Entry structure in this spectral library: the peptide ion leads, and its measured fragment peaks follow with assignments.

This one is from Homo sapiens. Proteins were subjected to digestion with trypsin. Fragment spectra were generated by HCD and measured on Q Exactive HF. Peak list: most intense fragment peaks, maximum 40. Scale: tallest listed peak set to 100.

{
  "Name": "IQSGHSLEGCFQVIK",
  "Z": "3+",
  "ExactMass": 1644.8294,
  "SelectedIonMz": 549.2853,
  "moz": [120.081,129.102,130.065,130.086,131.118,136.076,147.113,160.043,173.129,175.119,178.053,185.092,185.165,201.123,205.812,210.025,212.041,225.123,226.118,239.096,242.150,260.197,282.120,359.265,365.157,472.289,491.286,508.253,630.826,672.822,693.845,702.848,757.874,758.368,794.422,878.439,884.506,923.464,1036.549,1123.582],
  "abundance": [94,100,71,45,48,32,69,20,93,32,78,28,26,57,23,51,20,21,24,20,29,46,29,19,18,19,43,24,23,25,17,21,22,45,37,20,32,29,20,36],
  "assignment": ["immonium F","y1-H2O","","y1-NH3","","","y1","","","","","","","","","","","b2-NH3","","","b2","y2","int(SGH)","y3","","","","","y11 2+","","y13-H2O 2+","y13 2+","y14-H2O 2+","y14-NH3 2+","y7","","","y8","y9","y10"]
}
Conf.: very strong

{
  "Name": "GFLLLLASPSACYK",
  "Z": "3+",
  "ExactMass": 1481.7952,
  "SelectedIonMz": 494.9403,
  "moz": [120.081,129.102,130.065,133.065,136.076,140.143,147.113,149.060,159.092,170.060,175.119,177.102,178.053,185.092,185.165,199.181,205.097,210.025,227.175,262.084,279.134,304.011,310.175,318.181,334.657,363.789,381.800,413.184,440.743,452.287,452.732,459.812,477.823,484.223,485.699,571.252,668.307,755.342,826.376,939.449],
  "abundance": [100,36,64,11,26,11,26,8,10,10,19,39,13,8,16,33,15,9,29,9,9,40,13,19,17,11,14,8,12,15,11,11,64,11,17,26,22,14,13,8],
  "assignment": ["immonium F","y1-H2O","","","immonium Y","","y1","","","","","a2","","int(SP)","","int(LL-CO)","b2","","int(LL)","int(SAC)","","","y2","b3","y6 2+","","","y3","","","","","","y4","","y5","y6","y7","y8",""]
}
Conf.: very strong